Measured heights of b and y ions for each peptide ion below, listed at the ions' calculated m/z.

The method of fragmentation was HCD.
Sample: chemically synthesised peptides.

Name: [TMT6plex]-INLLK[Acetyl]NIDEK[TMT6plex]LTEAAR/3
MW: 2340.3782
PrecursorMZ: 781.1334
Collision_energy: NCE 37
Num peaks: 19
175.119 380 y1+
317.193 310 y3+
343.254 300 b1+
457.297 260 b2+
509.316 230 y7++
570.381 300 b3+
573.838 999 y8++
683.465 340 b4+
687.893 110 y10++
744.915 130 y11++
841.516 180 b10++
853.571 240 b5+
886.509 120 y13++
967.614 150 b6+
1000.073 360 y15++
1013.103 150 b13++
1048.622 120 b14++
1084.141 290 b15++
1195.725 230 b8+

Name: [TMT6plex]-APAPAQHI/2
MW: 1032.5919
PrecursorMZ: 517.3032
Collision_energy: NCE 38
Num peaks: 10
269.161 759 y2+
301.207 380 b1+
397.219 20 y3+
398.260 50 b2+
451.756 100 b7++
469.297 789 b3+
565.309 80 y5+
637.387 559 b5+
733.399 60 y7+
765.446 999 b6+

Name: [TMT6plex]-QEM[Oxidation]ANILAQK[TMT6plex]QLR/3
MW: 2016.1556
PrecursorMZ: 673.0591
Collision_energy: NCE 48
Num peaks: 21
175.119 809 y1+
288.203 140 y2+
358.229 999 b1+
387.263 60 y4++
416.262 110 y3+
451.293 20 y5++
486.811 60 y6++
487.271 719 b2+
543.353 40 y7++
599.895 30 y8++
634.307 100 b3+
656.917 20 y9++
692.435 40 y10++
705.344 50 b4+
773.519 60 y4+
819.387 80 b5+
901.578 50 y5+
972.615 160 y6+
1085.699 120 y7+
1198.783 30 y8+
1312.826 20 y9+

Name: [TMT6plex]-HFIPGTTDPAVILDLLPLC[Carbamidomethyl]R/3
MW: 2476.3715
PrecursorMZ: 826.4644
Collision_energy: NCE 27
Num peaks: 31
175.119 30 y1+
335.150 20 y2+
367.229 20 b1+
448.234 10 y3+
514.298 40 b2+
545.286 999 y4+
549.793 240 b8++
598.319 180 b9++
627.382 470 b3+
633.838 749 b10++
658.370 300 y5+
683.372 779 b11++
690.408 60 y12++
739.914 340 b12++
771.455 160 y6+
781.456 10 b5+
796.456 70 b13++
853.969 579 b14++
882.503 20 b6+
886.482 360 y7+
910.511 100 b15++
926.006 20 y17++
983.551 30 b7+
999.566 270 y8+
1098.578 190 b8+
1112.650 190 y9+
1211.718 40 y10+
1266.668 30 b10+
1282.755 10 y11+
1365.736 40 b11+
1379.808 30 y12+

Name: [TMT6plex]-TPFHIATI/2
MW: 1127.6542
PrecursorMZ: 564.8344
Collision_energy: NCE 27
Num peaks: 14
233.150 70 y2+
304.187 30 y3+
331.218 30 b1+
356.703 999 b4++
413.245 689 b5++
417.271 20 y4+
448.763 919 b6++
499.287 480 b7++
554.330 20 y5+
575.339 150 b3+
712.398 220 b4+
798.451 10 y7+
825.482 60 b5+
896.519 40 b6+

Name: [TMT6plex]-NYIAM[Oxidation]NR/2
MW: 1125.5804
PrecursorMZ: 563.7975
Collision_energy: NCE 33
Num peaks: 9
175.119 829 y1+
289.162 210 y2+
344.213 450 b1+
507.276 470 b2+
620.361 719 b3+
691.398 999 b4+
783.382 180 y6+
838.433 300 b5+
952.476 180 b6+

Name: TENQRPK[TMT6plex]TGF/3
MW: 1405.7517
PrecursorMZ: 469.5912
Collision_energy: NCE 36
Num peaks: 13
166.086 120 y1+
223.108 50 y2+
231.098 110 b2+
324.155 20 y3+
389.737 40 y5++
467.787 100 y6++
531.817 180 y7++
542.309 20 b7++
588.838 999 y8++
621.344 30 b9++
653.359 340 y9++
681.413 40 y4+
778.466 430 y5+

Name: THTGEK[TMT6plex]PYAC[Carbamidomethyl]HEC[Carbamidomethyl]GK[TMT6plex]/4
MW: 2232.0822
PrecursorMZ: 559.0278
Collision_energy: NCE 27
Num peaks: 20
239.114 340 b2+
340.162 60 b3+
361.689 20 y4++
430.218 30 y5++
433.297 50 y2+
442.245 170 b6++
504.580 20 b11+++
510.234 20 y6++
545.752 30 y7++
547.594 70 b12+++
569.962 60 y10+++
593.328 100 y3+
600.938 30 b13+++
612.976 20 y11+++
631.983 280 y12+++
665.666 999 y13+++
675.810 200 y9++
687.837 30 b10++
722.370 30 y4+
756.367 20 b11++

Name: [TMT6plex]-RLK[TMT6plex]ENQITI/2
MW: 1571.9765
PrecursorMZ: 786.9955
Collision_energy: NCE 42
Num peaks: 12
132.102 50 y1+
233.150 140 y2+
386.271 230 b1+
493.332 210 b4++
499.355 60 b2+
550.353 649 b5++
614.382 999 b6++
670.924 140 b7++
721.448 70 b8++
985.656 40 b4+
1099.699 80 b5+
1227.757 60 b6+

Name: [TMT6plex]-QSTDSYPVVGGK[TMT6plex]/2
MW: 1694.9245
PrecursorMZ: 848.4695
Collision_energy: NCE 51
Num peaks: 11
358.229 589 b1+
376.276 130 y1+
433.297 90 y2+
445.261 250 b2+
490.319 210 y3+
518.305 60 y8++
546.308 130 b3+
661.335 999 b4+
748.367 280 b5+
785.508 50 y6+
911.431 40 b6+

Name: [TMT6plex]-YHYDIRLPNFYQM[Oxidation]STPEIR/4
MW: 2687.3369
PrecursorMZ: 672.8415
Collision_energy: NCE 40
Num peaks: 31
175.119 360 y1+
257.653 110 y4++
265.650 60 b2++
288.203 470 y2+
347.182 20 b3++
359.861 40 b6+++
393.234 240 b1+
397.556 10 b7+++
404.695 110 b4++
417.246 70 y3+
429.906 30 b8+++
461.237 20 b5++
467.921 120 b9+++
514.298 709 y4+
530.292 230 b2+
539.288 190 b6++
595.830 60 b7++
615.346 160 y5+
644.356 30 b8++
693.356 70 b3+
701.377 999 b9++
702.378 609 y6+
774.912 390 b10++
808.383 659 b4+
849.413 80 y7+
856.443 160 b11++
920.473 120 b12++
921.467 110 b5+
977.472 40 y8+
1077.568 30 b6+
1190.652 20 b7+

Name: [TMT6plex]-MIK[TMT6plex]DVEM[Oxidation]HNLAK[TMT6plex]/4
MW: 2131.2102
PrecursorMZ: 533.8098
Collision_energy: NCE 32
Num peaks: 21
361.211 13 b1+
376.276 360 y1+
406.253 107 y5++
416.280 27 b3++
447.313 999 y2+
473.793 320 b4++
474.295 146 b2+
479.771 80 y6++
486.933 173 b8+++
523.328 146 b5++
524.947 853 b9+++
553.648 107 y10+++
560.397 653 y3+
562.642 200 b10+++
586.321 40 b11+++
587.849 746 b6++
593.826 40 y8++
661.367 546 b7++
674.440 426 y4+
729.896 107 b8++
811.499 27 y5+

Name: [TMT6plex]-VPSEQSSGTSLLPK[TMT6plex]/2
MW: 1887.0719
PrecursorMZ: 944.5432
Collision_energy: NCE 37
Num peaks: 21
329.239 490 b1+
376.276 130 y1+
426.291 10 b2+
473.328 999 y2+
513.323 30 b3+
586.413 130 y3+
642.366 70 b4+
699.497 30 y4+
770.425 50 b5+
786.529 40 y5+
857.457 30 b6+
887.576 20 y6+
1001.510 20 b8+
1031.630 20 y8+
1102.558 20 b9+
1118.662 20 y9+
1189.590 50 b10+
1246.720 10 y10+
1302.674 50 b11+
1415.758 40 b12+
1559.848 50 y13+